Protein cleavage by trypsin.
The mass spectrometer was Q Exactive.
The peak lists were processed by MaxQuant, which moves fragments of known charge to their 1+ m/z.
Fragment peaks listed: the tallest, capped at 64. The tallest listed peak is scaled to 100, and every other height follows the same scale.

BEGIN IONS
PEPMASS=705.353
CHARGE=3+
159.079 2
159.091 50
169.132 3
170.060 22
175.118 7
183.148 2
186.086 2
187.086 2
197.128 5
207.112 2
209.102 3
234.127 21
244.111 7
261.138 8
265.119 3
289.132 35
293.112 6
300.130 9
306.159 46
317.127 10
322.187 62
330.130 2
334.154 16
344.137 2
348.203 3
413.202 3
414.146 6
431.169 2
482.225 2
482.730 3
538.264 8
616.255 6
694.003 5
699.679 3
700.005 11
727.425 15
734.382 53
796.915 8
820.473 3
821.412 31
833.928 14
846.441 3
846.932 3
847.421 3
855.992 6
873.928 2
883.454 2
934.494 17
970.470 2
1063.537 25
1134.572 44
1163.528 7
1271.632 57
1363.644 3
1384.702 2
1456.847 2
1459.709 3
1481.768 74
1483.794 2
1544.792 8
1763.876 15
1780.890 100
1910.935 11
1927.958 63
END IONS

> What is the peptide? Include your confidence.
WFNGQPIHAELSPVTDFR
ID confidence: very high, 99%

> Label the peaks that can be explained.
* 159.091 = imm. W
* 169.132 = int PV-CO
* 175.118 = y1
* 186.086 = int GQ
* 197.128 = int PV
* 209.102 = int HA
* 300.130 = int NGQ
* 306.159 = a2
* 322.187 = y2
* 334.154 = b2
* 348.203 = int PIH
* 413.202 = int PVTD
* 431.169 = b3-NH3
* 482.225 = b8-NH3 2+
* 482.730 = b8-NH3 2+ 13C
* 538.264 = y4
* 699.679 = prec-NH3 3+
* 734.382 = y6
* 821.412 = y7
* 833.928 = y15 2+
* 934.494 = y8
* 970.470 = b17 2+
* 1063.537 = y9
* 1134.572 = y10
* 1163.528 = b10-NH3
* 1271.632 = y11
* 1363.644 = b12-NH3
* 1459.709 = b13-H2O
* 1481.768 = y13
* 1763.876 = y16-NH3
* 1780.890 = y16
* 1910.935 = y17-NH3
* 1927.958 = y17

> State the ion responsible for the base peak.
m/z 1780.890 represents y16, namely the last 16 residues (NGQPIHAELSPVTDFR), charge 1+.

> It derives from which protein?
Splicing factor U2AF 35 kDa subunit (U2AF1, Q01081), residues 134 to 151.

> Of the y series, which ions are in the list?
y1, y2, y4, y6, y7, y8, y9, y10, y11, y13, y15, y16 and y17.